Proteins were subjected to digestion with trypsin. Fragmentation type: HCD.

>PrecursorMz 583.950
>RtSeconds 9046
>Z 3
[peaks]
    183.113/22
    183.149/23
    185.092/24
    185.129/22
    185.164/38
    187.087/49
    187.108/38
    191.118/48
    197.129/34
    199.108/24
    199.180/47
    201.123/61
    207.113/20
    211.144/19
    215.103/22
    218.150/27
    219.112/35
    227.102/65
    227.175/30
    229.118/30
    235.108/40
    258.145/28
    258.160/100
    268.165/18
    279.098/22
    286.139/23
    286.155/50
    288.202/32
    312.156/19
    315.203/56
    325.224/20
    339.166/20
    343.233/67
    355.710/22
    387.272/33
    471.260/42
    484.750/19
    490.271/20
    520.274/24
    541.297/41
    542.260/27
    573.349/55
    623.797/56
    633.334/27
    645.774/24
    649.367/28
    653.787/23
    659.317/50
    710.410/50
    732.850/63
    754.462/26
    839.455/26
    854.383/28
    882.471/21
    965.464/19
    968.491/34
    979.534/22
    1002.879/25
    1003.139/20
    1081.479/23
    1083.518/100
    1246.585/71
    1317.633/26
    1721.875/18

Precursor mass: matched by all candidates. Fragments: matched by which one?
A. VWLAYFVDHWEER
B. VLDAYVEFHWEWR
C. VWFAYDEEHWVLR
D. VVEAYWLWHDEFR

C, which is VWFAYDEEHWVLR. Per candidate, the matched b and y ions number 5 for A, 0 for B, 16 for C and 0 for D.

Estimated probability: 0.99
Marked peaks:
258.160,a2
286.155,b2
288.202,y2
355.710,y5^2
387.272,y3
484.750,y7^2
542.260,y8^2
573.349,y4
623.797,y9^2
659.317,y10^2
710.410,y5
732.850,y11^2
839.455,y6
968.491,y7
1083.518,y8
1246.585,y9
1317.633,y10